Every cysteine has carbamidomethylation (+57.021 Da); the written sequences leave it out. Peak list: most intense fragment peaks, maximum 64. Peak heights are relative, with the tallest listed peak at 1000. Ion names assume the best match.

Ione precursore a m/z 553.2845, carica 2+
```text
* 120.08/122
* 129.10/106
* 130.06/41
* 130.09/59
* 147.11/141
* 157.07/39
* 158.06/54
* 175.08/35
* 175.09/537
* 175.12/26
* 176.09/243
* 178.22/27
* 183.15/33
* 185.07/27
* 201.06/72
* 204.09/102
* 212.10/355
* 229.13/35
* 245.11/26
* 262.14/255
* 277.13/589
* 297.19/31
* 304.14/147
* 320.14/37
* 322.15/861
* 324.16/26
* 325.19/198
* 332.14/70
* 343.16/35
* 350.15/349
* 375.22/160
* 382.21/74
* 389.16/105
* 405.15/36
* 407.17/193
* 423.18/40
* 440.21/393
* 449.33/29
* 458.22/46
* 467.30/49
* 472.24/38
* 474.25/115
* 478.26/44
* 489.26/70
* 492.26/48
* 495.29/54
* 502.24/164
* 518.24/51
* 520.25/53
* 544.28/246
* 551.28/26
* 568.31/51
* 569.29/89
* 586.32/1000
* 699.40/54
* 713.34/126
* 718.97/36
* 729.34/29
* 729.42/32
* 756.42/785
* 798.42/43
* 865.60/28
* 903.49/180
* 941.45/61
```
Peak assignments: imm. F (120.08), y1-18 (129.10), y1-17 (130.09), y1 (147.11), a1 (175.09), int(PN) (212.10), y2-17 (245.11), y2 (262.14), a2 (322.15), int(LPN) (325.19), b2-18 (332.14), int(NID) (343.16), b2 (350.15), y3 (375.22), int(GLPN) (382.21), b3-18 (389.16), b3 (407.17), int(PNID) (440.21), y4-17 (472.24), y4 (489.26), a4 (492.26), b4-18 (502.24), b4 (520.25), precursor-18^2+ (544.28), y5-18 (568.31), y5-17 (569.29), y5 (586.32), y6 (699.40), b6-18 (713.34), y7 (756.42), y8 (903.49), b8-18 (941.45)
Peptide: W(ox)FGLPNIDK, probability 90%
Modifications: oxidation on W1 | Share of listed intensity explained: 76% | Bond coverage: 8 of 8 | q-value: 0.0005 | Measured neutral mass: 1104.554 Da | Stretches of unproven order: none

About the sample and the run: The sample analysed here came from Flavobacterium johnsoniae UW101. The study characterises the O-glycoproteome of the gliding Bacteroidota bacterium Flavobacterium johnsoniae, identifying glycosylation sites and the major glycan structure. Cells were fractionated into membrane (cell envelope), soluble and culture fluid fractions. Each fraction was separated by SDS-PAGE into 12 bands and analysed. Experimental condition: strain: UW101; material: soluble fraction; extract: SDS-PAGE gel bands, trypsin digest. Proteins were digested with trypsin. The mass spectrometer used for acquisition was Orbitrap Fusion Lumos.